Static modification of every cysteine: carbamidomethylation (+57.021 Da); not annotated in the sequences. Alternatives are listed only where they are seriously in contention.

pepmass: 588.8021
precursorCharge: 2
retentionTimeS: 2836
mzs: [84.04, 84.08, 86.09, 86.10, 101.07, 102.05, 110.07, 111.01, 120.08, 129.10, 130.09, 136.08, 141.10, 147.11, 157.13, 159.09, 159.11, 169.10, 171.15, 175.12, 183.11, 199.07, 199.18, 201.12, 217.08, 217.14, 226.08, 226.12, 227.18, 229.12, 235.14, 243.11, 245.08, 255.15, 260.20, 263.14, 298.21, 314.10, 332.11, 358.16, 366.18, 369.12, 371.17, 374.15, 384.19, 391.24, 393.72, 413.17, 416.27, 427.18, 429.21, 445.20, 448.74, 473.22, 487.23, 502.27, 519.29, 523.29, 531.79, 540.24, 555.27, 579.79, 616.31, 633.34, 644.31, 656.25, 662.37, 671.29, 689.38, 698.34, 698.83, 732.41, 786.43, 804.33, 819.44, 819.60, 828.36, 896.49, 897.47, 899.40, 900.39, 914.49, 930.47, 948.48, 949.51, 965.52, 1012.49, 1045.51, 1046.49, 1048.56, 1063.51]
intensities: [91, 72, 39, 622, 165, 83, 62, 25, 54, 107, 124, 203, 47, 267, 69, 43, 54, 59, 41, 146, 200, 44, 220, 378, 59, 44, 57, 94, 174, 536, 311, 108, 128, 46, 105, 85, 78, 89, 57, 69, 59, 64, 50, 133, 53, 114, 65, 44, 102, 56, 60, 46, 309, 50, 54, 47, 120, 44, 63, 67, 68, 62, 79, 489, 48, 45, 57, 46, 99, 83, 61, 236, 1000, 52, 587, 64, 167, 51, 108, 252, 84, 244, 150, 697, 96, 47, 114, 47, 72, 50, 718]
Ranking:
  LDESVNQMIK	99%
Mods: none | Monoisotopic mass: 1175.5856 Da | Precursor mass error: +3.4 ppm | Matched intensity: 57% | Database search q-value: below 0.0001 | Residues whose order the peaks leave open: none
Peaks accounted for:
* 1063.51 = y9
* 948.48 = y8
* 86.10 = Imm-L/I
* 819.44 = y7
* 229.12 = b2
* 633.34 = y5
* 201.12 = a2
* 147.11 = y1
* 899.40 = b8-18
* 732.41 = y6
* 101.07 = Imm-Q
* 930.47 = y8-18
* 374.15 = int NQM
* 245.08 = int DE
* 130.09 = y1-17
* 519.29 = y4
* 391.24 = y3
* 1012.49 = b9-18
* 243.11 = int NQ
* 129.10 = y1-18
* 260.20 = y2
* 84.04 = Imm-E-18
* 314.10 = int DES-18
* 900.39 = b8-17
* 102.05 = Imm-E
* 616.31 = y5-17
* 84.08 = Imm-K-17
* 1046.49 = y9-17
* 358.16 = b3
* 579.79 = precursor-18^2
* 429.21 = int SVNQ
* 217.08 = int ES
* 332.11 = int DES
* 427.18 = b4-18
* 473.22 = int VNQM
* 502.27 = y4-17
* 1045.51 = y9-18
* 445.20 = b4
* 199.07 = int ES-18
Probably mixed in: YVQPCLLQR, charge 2, m/z 588.81; its peaks: y1 175.12, b2 263.14, y3 416.27, y5 689.38, y6 786.43, y7 914.49

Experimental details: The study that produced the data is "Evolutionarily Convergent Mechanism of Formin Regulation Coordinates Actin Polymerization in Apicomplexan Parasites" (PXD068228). Sample source (organism): Toxoplasma gondii ME49. Recorded for this sample: strain: ME49; extract: in-gel tryptic digest. The protein sample was treated with trypsin for digestion. Measured on Orbitrap Eclipse.